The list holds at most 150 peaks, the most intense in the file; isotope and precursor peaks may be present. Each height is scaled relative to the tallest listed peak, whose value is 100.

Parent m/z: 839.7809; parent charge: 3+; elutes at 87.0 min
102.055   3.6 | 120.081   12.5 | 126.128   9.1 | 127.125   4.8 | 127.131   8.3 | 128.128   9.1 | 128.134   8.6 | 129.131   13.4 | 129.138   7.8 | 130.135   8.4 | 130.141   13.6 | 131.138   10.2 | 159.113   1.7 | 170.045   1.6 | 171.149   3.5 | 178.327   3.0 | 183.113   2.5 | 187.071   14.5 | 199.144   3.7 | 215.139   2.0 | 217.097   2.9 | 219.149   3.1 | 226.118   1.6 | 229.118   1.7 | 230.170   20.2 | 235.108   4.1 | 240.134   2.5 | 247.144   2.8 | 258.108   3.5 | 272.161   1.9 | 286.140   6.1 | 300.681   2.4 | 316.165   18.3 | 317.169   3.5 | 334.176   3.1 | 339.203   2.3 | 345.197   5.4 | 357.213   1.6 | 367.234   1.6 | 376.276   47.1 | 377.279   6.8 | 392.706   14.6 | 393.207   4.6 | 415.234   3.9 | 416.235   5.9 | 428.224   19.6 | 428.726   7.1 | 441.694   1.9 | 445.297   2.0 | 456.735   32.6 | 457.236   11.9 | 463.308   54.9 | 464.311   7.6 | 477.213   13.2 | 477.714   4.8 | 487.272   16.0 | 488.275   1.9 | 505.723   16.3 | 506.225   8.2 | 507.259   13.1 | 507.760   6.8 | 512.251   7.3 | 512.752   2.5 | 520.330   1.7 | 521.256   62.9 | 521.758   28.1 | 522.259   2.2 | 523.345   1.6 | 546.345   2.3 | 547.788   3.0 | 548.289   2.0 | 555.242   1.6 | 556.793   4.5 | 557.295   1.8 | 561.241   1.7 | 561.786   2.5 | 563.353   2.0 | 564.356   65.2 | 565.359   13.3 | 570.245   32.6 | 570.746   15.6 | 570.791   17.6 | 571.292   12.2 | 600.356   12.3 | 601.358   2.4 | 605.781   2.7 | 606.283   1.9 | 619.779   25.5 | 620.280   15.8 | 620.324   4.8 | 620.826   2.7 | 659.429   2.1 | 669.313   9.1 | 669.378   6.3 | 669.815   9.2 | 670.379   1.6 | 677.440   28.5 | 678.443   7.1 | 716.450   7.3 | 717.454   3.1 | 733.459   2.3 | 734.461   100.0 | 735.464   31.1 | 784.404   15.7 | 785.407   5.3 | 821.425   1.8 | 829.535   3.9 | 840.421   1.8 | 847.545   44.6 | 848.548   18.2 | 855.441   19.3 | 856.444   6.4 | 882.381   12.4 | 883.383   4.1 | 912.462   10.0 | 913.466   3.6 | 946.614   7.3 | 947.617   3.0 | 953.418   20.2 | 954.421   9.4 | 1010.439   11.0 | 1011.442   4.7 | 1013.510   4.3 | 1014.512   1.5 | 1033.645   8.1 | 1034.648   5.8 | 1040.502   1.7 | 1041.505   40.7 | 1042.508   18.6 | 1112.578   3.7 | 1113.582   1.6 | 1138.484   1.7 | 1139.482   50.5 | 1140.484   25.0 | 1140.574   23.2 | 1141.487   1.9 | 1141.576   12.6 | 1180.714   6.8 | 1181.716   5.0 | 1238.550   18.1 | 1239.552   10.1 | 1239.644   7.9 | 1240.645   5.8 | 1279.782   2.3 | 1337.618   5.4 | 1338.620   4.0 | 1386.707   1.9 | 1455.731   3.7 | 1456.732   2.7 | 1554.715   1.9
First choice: (tmt)-DAALS(ph)DAGEVVFSVLGLTSK(tmt)
How sure: secure
Modifications: a TMT 6/10/11-plex tag on the N-terminus, phosphorylation on S5 and a TMT 6/10/11-plex tag on K20; Calculated mass: 2516.3181 Da; Precursor mass error: +1.1 ppm; Share of listed intensity explained: 69%; Source protein: Obscurin (Obscn, A2AAJ9)
Peak annotations:
102.055: imm. E
120.081: imm. F
126.128: reporter ion
127.125: reporter ion
127.131: reporter ion
128.128: reporter ion
128.134: reporter ion
129.131: reporter ion
129.138: reporter ion
130.135: reporter ion
130.141: reporter ion
131.138: reporter ion
171.149: internal VV-28
187.071: internal DA
199.144: internal VV
215.139: internal LT
217.097: internal FS-18
219.149: internal VF-28
229.118: internal EV
230.170: tag ion
235.108: internal FS
247.144: internal VF
258.108: internal AGE
272.161: internal GLT
286.140: internal GEV
316.165: internal VFS-18
317.169: internal VFS-18 isotope
334.176: internal VFS
345.197: b1
357.213: internal SVLG
376.276: y1
377.279: y1 isotope
416.235: b2
445.297: y2-18
463.308: y2
464.311: y2 isotope
487.272: b3
488.275: b3 isotope
546.345: y3-18
564.356: y3
565.359: y3 isotope
600.356: b4
601.358: b4 isotope
659.429: y4-18
669.378: b5-98
670.379: b5-98 isotope
677.440: y4
678.443: y4 isotope
716.450: y5-18
717.454: y5-18 isotope
734.461: y5
735.464: y5 isotope
784.404: b6-98
785.407: b6-98 isotope
829.535: y6-18
847.545: y6
848.548: y6 isotope
855.441: b7-98
856.444: b7-98 isotope
882.381: b6
883.383: b6 isotope
912.462: b8-98
913.466: b8-98 isotope
946.614: y7
947.617: y7 isotope
953.418: b7
954.421: b7 isotope
1010.439: b8
1011.442: b8 isotope
1033.645: y8
1034.648: y8 isotope
1041.505: b9-98
1042.508: b9-98 isotope
1139.482: b9
1140.484: b9 isotope
1140.574: b10-98
1141.487: b9 2nd isotope
1141.576: b10-98 isotope
1180.714: y9
1181.716: y9 isotope
1238.550: b10
1239.552: b10 isotope
1239.644: b11-98
1240.645: b11-98 isotope
1279.782: y10
1337.618: b11
1338.620: b11 isotope
1386.707: b12-98

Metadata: Material from Mus musculus was analysed. The protease here was trypsin. Acquisition was done on Orbitrap Fusion Lumos.